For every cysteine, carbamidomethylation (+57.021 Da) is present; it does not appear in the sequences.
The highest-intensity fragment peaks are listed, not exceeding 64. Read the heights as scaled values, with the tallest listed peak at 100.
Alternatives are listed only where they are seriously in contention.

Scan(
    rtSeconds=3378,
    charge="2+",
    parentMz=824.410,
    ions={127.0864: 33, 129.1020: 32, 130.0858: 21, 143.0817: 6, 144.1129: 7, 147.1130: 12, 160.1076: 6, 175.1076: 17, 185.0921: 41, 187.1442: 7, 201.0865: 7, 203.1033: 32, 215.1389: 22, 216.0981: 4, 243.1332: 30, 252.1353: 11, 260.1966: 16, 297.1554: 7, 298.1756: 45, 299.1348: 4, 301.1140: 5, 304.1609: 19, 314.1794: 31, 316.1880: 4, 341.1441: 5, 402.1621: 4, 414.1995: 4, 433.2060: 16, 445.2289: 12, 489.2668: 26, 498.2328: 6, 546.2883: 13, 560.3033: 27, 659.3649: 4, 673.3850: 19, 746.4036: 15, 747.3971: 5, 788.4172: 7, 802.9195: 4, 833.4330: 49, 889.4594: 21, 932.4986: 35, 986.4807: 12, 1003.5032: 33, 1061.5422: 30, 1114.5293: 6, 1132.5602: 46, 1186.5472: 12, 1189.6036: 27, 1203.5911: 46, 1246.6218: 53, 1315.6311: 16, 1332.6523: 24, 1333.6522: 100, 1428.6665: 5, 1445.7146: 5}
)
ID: TTLEAENTDLANDLK
ID confidence: 99%
Modified residues: none; Share of listed intensity explained: 52%; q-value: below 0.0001; Source protein: Myosin motor domain-containing protein (DPMN_026642, A0A9D4RDQ0); Residues: 1120-1134; Species: Dreissena polymorpha; Observed mass: 1646.805 Da
Assigned peaks:
- y1, 147.11
- y2, 260.20
- y4, 489.27
- y5, 560.30
- y6, 673.39
- y7, 788.42
- y8, 889.46
- y9, 1003.50
- y10, 1132.56
- y11, 1203.59
- y13, 1445.71
- b2, 203.10
- b3, 316.19
- b4, 445.23
- y1-H2O, 129.10
- y1-NH3, 130.09
- y9-NH3, 986.48
- y10-H2O, 1114.53
- y11-NH3, 1186.55
- y13-NH3, 1428.67
- b2-H2O, 185.09
- b3-H2O, 298.18
- a2, 175.11
- int(TL-CO), 187.14
- int(EA), 201.09
- int(TL), 215.14
- int(NT), 216.10
- int(LE), 243.13
- int(AND), 301.11
- int(DLAN), 414.20

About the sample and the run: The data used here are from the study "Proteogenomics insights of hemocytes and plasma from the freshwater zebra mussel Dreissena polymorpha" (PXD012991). In terms of species, the sample is from Dreissena polymorpha. Proteolysis was carried out with trypsin. Acquisition was done on Q Exactive.